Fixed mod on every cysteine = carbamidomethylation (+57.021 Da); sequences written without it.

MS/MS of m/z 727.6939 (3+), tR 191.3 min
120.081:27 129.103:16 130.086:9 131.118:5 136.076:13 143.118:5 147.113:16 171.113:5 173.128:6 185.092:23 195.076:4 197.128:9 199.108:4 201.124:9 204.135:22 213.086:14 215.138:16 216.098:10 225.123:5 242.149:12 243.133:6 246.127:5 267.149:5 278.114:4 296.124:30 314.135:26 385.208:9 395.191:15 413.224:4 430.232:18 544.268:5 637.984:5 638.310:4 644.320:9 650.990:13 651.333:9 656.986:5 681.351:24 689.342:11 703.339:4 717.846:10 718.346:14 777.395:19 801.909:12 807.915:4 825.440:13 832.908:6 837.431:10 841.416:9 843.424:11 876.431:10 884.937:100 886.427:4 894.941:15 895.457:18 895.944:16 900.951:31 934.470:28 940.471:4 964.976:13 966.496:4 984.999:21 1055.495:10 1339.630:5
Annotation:
| m/z | ion |
|---|---|
| 147.113 | y1 |
| 204.135 | y2 |
| 430.232 | y4 |
| 544.268 | y5 |
| 777.395 | y13(2+) |
| 841.416 | y14(2+) |
| 884.937 | y15(2+) |
| 934.470 | y16(2+) |
| 984.999 | y17(2+) |
| 213.086 | b2 |
| 314.135 | b3 |
| 876.431 | b15(2+) |
| 129.103 | y1-H2O |
| 130.086 | y1-NH3 |
| 644.320 | y11-H2O(2+) |
| 718.346 | y12-NH3(2+) |
| 832.908 | y14-NH3(2+) |
| 195.076 | b2-H2O |
| 296.124 | b3-H2O |
| 395.191 | b4-H2O |
| 185.092 | a2 |
| 171.113 | int PT-CO |
| 173.128 | int TV-CO |
| 199.108 | int PT |
| 201.124 | int TV |
| 216.098 | int SQ |
| 385.208 | int PTVS |
| 120.081 | Imm-F |
Call: DPTVSQTFMLDRVFNPEGK, confident, 99%
Mods: none | Explained intensity: 58% | Bond coverage: 9 of 18 | Order not shown by the fragments: D1-P2, T7-F14, P16-E17

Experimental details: Sample species: Homo sapiens. The sample: material: colorectal tissue, microdissected cells (FFPE); clinical group: cancer. Peptides were generated by digestion with trypsin. Fragmentation used: HCD.